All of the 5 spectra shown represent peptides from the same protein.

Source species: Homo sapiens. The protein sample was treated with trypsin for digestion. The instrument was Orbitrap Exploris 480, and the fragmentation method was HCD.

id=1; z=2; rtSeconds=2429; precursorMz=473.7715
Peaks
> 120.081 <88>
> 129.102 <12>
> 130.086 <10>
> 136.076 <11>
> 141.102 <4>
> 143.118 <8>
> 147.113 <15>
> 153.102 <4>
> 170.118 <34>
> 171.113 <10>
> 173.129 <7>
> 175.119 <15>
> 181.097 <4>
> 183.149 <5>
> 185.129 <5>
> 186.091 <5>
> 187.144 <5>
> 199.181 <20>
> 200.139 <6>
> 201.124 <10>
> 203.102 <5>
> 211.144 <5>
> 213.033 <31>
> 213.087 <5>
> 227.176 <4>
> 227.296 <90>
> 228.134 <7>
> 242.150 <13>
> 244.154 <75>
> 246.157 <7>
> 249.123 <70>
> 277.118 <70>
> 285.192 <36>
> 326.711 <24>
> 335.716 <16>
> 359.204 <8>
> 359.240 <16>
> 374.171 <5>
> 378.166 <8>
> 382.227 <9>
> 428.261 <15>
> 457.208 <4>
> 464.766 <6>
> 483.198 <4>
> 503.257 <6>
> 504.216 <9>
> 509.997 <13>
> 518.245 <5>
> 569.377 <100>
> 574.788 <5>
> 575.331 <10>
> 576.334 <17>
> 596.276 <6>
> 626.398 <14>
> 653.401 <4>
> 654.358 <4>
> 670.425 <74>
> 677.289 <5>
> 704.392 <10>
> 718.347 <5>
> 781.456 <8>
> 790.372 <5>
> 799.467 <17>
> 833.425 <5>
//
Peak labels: y1 +R 175.119, y2 +A 246.157, y3 +L 359.240, y5 +PI 569.377, y5^2+ 285.192, y6 +T 670.425, y6^2+ 335.716, y7 +E 799.467, b2 +FE 277.118, b3 +T 378.166, y6-NH3 653.401, y6-H2O^2+ 326.711, y7-H2O 781.456, b4-H2O 457.208, a2 249.123, p-H2O^2+ 464.766, int(PI-CO) 183.149, int(LA) 185.129, int(IL-CO) 199.181, int(PI) 211.144, int(IL) 227.176, imm. F 120.081
Proposed peptides:
* FETPILAR: 99%

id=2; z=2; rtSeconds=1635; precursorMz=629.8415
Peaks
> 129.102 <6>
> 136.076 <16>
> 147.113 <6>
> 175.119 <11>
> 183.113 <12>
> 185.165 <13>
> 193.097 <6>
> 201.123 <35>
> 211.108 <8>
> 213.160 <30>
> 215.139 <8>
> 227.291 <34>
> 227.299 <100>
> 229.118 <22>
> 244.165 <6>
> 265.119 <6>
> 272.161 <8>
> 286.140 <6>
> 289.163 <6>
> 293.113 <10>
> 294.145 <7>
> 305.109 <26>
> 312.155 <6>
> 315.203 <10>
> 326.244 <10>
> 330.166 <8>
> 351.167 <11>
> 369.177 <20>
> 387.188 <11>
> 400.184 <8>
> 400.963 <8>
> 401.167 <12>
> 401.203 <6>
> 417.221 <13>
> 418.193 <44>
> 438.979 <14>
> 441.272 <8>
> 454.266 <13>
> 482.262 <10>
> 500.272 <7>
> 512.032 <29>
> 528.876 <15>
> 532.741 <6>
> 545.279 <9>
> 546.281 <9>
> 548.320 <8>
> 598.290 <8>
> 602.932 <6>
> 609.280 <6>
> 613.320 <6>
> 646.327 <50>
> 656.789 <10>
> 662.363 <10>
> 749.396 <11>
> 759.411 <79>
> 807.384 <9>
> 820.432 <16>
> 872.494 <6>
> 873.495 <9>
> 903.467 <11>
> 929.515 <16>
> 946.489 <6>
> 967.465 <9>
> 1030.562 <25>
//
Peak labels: y2 +RN 289.163, y4 +GA 417.221, y5 +Q 545.279, y6 +T 646.327, y7 +I 759.411, y8 +I 872.494, y9 +G 929.515, y10 +T 1030.562, b2 +EV 229.118, b3 +T 330.166, b4 +G 387.188, b5 +I 500.272, b2-H2O 211.108, b3-H2O 312.155, b4-H2O 369.177, b5-H2O 482.262, a2 201.123, int(TGI) 272.161
Proposed peptides:
* EVTGIITQGARN: 99%

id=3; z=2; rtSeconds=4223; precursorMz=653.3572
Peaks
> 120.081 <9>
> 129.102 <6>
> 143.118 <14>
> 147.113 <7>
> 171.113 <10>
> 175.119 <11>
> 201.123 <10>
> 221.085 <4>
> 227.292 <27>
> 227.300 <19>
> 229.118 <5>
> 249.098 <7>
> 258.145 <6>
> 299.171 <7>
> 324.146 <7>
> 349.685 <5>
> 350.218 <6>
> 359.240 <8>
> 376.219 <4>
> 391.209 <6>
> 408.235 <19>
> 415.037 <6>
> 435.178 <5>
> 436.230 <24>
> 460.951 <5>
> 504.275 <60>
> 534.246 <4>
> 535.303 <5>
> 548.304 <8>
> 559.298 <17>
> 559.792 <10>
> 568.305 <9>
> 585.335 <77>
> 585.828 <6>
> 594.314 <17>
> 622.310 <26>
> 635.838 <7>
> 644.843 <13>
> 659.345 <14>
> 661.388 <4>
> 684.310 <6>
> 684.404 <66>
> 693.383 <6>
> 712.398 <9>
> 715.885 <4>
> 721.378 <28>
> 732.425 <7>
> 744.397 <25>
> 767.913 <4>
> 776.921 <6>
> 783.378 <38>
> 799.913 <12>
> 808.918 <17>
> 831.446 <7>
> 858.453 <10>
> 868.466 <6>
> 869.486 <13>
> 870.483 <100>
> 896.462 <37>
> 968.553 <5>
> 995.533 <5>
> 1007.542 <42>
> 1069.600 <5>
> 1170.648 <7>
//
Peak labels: y1 +R 175.119, y3 +LA 359.240, y5 +PE 585.335, y6 +V 684.404, y7 +W 870.483, y8 +H 1007.542, y8^2+ 504.275, y9^2+ +Q 568.305, b2 +GL 171.113, b3 +Q 299.171, b4 +H 436.230, b5 +W 622.310, b6 +V 721.378, y9-H2O^2+ 559.298, y9-NH3^2+ 559.792, a2 143.118, a4 408.235, a5 594.314, a6 693.383, p-NH3^2+ 644.843, int(HW) 324.146
Proposed peptides:
* GLQHWVPELAR: 99%

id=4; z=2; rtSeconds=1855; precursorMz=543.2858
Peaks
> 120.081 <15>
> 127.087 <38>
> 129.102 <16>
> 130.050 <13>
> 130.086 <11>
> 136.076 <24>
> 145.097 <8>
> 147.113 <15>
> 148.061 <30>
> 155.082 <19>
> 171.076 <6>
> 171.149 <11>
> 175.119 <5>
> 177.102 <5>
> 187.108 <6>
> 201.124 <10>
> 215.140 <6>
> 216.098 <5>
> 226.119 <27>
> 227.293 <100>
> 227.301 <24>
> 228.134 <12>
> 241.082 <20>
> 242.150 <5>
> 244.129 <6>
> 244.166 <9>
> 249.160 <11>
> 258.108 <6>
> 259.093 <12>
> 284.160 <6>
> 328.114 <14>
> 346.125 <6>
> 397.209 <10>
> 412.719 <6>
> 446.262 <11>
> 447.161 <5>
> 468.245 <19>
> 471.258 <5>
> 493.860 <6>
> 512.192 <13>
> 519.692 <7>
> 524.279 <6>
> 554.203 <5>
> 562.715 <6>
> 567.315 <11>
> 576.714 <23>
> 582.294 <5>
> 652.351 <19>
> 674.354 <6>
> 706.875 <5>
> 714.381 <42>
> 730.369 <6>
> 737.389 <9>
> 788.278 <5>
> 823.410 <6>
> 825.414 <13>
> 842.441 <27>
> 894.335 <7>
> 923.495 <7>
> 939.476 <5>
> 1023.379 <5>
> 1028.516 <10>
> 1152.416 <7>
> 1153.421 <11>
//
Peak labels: y1 +K 147.113, y3 +SY 397.209, y4 +A 468.245, y5 +V 567.315, y5^2+ 284.160, y6 +F 714.381, y7 +Q 842.441, y8^2+ +V 471.258, b3 +GSV 244.129, y1-H2O 129.102, y1-NH3 130.086, y7-NH3 825.414, y7-H2O^2+ 412.719, y8-H2O 923.495, b3-H2O 226.119, imm. F 120.081, imm. Y 136.076
Proposed peptides:
* GSVQFVASYK: 99%

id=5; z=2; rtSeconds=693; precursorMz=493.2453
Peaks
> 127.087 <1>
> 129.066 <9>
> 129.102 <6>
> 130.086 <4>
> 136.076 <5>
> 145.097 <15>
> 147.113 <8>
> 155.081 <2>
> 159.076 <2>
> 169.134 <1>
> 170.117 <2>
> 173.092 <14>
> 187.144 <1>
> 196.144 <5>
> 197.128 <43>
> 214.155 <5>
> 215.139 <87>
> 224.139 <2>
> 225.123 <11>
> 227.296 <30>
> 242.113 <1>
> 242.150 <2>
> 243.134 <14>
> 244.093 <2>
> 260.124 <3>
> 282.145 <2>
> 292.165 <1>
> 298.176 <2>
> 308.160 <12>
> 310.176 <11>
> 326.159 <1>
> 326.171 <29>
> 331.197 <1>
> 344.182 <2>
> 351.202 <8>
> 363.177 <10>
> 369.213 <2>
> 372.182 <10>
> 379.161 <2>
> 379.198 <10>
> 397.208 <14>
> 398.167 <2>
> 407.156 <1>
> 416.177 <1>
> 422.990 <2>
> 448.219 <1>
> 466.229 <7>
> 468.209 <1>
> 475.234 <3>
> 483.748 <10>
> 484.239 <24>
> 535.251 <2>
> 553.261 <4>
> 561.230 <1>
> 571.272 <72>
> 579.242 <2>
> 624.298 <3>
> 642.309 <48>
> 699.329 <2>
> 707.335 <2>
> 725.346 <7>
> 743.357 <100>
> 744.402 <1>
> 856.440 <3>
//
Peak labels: y1 +K 147.113, y2 +Y 310.176, y3 +S 397.208, y4 +S 484.239, y5 +S 571.272, y6 +A 642.309, y7 +T 743.357, y7^2+ 372.182, y8 +I 856.440, b2 +Q(deam)I 243.134, b3 +T 344.182, y1-H2O 129.102, y1-NH3 130.086, y2-H2O 292.165, y3-H2O 379.198, y4-H2O 466.229, y5-H2O 553.261, y6-H2O 624.298, y7-H2O 725.346, y7-H2O^2+ 363.177, b2-H2O 225.123, b3-H2O 326.171, a2 215.139, int(TA-CO) 145.097, int(TA-H2O) 155.081, int(AS) 159.076, int(TA) 173.092, int(TAS-H2O) 242.113, int(TAS) 260.124, imm. Y 136.076
Proposed peptides:
* Q(deam)ITASSSYK: 99%

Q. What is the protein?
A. Lactadherin (MFGE8, Q08431).

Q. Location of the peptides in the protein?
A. GLQHWVPELAR (97-107), QITASSSYK (245-253), EVTGIITQGARN (298-309), GSVQFVASYK (311-320), FETPILAR (358-365).

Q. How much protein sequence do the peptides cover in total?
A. 13%, that is 50 of 387 residues.